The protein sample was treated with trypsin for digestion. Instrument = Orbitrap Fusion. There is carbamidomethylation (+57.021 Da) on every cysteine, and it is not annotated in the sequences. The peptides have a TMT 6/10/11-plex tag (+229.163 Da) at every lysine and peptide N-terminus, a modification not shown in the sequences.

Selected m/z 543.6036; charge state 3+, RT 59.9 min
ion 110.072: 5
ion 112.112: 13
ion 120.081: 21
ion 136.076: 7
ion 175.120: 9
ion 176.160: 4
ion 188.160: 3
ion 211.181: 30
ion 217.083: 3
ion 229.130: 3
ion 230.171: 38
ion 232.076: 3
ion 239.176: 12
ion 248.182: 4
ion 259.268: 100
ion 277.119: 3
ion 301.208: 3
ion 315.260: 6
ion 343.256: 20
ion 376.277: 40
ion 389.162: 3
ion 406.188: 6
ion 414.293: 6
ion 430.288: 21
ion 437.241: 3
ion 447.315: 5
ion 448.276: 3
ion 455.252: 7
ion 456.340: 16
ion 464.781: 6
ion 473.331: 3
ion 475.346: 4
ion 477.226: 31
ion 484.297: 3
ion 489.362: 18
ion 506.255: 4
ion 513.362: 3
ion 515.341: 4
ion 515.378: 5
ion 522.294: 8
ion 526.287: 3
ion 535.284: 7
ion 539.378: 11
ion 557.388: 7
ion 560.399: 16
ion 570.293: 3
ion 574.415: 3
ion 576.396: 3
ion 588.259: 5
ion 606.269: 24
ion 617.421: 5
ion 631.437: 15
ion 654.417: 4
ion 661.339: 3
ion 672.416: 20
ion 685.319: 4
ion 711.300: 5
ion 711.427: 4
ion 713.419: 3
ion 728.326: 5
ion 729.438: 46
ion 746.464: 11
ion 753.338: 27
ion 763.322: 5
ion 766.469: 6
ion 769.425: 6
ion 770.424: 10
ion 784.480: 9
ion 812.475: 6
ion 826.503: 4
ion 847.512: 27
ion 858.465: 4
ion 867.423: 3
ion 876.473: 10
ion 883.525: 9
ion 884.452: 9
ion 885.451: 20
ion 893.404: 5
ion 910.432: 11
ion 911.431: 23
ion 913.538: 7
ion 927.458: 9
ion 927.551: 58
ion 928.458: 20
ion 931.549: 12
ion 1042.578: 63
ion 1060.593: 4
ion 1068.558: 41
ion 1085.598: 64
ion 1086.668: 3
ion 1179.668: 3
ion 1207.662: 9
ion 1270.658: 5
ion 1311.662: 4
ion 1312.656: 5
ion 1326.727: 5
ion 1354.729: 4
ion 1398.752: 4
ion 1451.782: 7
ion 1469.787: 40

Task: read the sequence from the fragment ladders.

Precursor (3+) at m/z 543.6036: neutral mass 1627.789 Da.

Reading the y ions from the C-terminus, with water plus a proton (19.018) as the start:
y1 175.120: +156.102 = R
y3 406.188: +231.068 = a gap consistent with A + C(+57.02)
y4 477.226: +71.038 = A
y5 606.269: +129.043 = E
y6 753.338: +147.069 = F
Delta mass, final y ion to intact peptide (MH+): 875.46 = an open gap

b ions: N-terminus first, starting mass one proton (1.007):
b1 343.256: +342.249 = L/I with the terminal +229.16
b2 456.340: +113.084 = L/I
b3 557.388: +101.048 = T
b4 672.416: +115.028 = D
b5 729.438: +57.022 = G
b6 876.473: +147.035 = M(+15.99)

The steps fix LLTDGM[Oxidation]FEA[gap 231.068]R, where a mass stands for residues that they leave open. Read L as L or I.

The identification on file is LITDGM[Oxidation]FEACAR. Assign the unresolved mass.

231.068 Da is C[Carbamidomethyl]A, whose residues add up to 231.068.
The whole peptide comes to 1627.790 Da, against 1627.789 measured.

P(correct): 0.99
Annotated peaks: 120.08 immonium F, 175.12 y(1)+, 229.13 y(2)-NH3+, 230.17 whole tag, 315.26 a(1)+, 343.26 b(1)+, 389.16 y(3)-NH3+, 406.19 y(3)+, 456.34 b(2)+, 477.23 y(4)+, 539.38 b(3)-H2O+, 557.39 b(3)+, 588.26 y(5)-H2O+, 606.27 y(5)+, 672.42 b(4)+, 711.43 b(5)-H2O+, 729.44 b(5)+, 753.34 y(6)+, 812.48 b(6)-CH4SO+, 858.47 b(6)-H2O+, 876.47 b(6)+